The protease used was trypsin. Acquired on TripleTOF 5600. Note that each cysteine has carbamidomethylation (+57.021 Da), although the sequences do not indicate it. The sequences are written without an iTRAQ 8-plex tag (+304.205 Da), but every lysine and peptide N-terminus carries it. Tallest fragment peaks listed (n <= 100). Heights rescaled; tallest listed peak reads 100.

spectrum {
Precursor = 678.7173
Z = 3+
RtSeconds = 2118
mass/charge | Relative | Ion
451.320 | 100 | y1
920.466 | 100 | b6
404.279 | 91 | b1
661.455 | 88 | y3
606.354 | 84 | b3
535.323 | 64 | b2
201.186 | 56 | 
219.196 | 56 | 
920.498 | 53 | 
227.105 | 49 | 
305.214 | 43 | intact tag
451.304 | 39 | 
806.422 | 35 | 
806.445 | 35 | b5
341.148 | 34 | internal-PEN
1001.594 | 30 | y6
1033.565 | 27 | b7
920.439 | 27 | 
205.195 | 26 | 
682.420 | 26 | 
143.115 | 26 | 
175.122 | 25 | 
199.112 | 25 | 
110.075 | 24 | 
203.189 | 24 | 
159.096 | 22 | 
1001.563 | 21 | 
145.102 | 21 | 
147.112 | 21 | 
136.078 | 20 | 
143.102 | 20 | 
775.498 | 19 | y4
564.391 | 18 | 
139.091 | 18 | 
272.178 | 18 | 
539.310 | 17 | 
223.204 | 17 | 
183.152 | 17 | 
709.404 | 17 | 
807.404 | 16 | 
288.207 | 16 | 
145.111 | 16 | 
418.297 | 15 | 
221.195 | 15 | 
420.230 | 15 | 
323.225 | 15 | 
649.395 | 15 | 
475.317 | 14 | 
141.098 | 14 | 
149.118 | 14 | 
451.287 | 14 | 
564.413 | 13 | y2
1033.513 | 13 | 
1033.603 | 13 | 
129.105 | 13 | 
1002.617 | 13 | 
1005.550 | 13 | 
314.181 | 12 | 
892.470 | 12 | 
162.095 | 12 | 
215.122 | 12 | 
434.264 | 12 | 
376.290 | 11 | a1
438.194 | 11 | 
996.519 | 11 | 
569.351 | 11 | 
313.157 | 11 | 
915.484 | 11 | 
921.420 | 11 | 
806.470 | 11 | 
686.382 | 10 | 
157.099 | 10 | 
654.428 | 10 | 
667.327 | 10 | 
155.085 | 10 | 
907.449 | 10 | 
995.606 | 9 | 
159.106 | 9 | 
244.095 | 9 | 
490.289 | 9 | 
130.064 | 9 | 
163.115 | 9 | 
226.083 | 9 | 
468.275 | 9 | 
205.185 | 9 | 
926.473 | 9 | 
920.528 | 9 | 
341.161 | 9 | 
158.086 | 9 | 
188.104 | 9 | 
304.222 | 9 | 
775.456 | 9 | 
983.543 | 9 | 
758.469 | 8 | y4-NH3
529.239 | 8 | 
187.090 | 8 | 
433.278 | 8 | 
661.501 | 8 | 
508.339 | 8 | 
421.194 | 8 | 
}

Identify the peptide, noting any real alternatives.
#1 VMAAENIPENPLK, 99%

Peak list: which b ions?
b1, b2, b3, b5, b6 and b7.